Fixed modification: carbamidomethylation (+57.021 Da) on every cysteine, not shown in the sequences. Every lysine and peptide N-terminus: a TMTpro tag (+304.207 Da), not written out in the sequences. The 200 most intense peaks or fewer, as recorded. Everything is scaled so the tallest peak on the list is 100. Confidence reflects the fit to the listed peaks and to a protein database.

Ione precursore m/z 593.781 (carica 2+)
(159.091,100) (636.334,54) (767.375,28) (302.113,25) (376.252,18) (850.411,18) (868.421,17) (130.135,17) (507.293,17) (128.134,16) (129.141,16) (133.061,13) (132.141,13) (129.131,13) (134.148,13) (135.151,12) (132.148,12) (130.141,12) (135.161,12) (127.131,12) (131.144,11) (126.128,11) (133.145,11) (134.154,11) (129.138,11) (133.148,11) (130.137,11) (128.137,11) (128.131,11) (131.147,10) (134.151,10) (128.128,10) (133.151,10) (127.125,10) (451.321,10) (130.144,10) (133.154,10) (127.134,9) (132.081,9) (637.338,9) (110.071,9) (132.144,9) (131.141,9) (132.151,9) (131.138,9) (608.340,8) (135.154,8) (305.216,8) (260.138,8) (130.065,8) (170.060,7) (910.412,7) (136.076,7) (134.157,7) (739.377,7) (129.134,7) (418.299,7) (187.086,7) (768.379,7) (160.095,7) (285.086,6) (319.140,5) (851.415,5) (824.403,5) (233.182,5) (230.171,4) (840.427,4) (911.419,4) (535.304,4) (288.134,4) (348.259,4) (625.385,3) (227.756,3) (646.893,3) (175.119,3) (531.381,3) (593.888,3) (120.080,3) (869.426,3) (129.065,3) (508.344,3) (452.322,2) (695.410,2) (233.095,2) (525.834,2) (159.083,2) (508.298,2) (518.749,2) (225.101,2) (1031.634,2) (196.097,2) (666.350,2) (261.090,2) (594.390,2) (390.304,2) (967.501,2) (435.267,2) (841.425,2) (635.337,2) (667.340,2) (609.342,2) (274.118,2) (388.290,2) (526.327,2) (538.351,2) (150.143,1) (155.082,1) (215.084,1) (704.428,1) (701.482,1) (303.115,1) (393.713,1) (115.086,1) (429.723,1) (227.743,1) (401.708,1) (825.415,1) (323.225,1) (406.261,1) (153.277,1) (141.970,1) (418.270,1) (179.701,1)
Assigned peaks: immonium W (159.091) | b3 (636.334) | b4 (767.375) | y2-NH3 (302.113) | b1 (376.252) | b5-H2O (850.411) | b5 (868.421) | tag reporter (130.135) | b2 (507.293) | tag reporter (128.134) | tag reporter (129.141) | tag reporter (132.141) | tag reporter (129.131) | tag reporter (134.148) | tag reporter (135.151) | tag reporter (132.148) | tag reporter (130.141) | tag reporter (135.161) | tag reporter (127.131) | tag reporter (131.144) | tag reporter (126.128) | tag reporter (133.145) | tag reporter (134.154) | tag reporter (129.138) | tag reporter (133.148) | tag reporter (130.137) | tag reporter (128.137) | tag reporter (128.131) | tag reporter (131.147) | tag reporter (134.151) | tag reporter (128.128) | tag reporter (133.151) | tag reporter (127.125) | tag reporter (130.144) | tag reporter (133.154) | tag reporter (127.134) | b3 isotope (637.338) | tag reporter (132.144) | tag reporter (131.141) | tag reporter (132.151) | tag reporter (131.138) | a3 (608.340) | tag reporter (135.154) | whole tag (305.216) | int. TW-CO (260.138) | tag reporter (134.157) | a4 (739.377) | tag reporter (129.134) | b4 isotope (768.379) | immonium W isotope (160.095) | y2 (319.140) | b5-H2O isotope (851.415) | a5 (840.427) | int. TW (288.134) | a1 (348.259) | b5 isotope (869.426) | int. MT (233.095) | b2 isotope (508.298) | int. ME (261.090) | a5 isotope (841.425) | a3 isotope (609.342) | int. MT-H2O (215.084) | y2-NH3 isotope (303.115)
Putative IDs: {"AMEMTWN": "90%"}
Theoretical neutral mass: 1185.5483 Da
Explained intensity: 80%
Bonds covered: 5 of 6
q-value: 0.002
Organism: Homo sapiens
Precursor neutral mass: 1185.547 Da
Peptide ends: one end was not made by the enzyme

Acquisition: Derived from Homo sapiens. Sample conditions: material: cells. Protease for the digest: trypsin. The spectra were recorded with HCD fragmentation.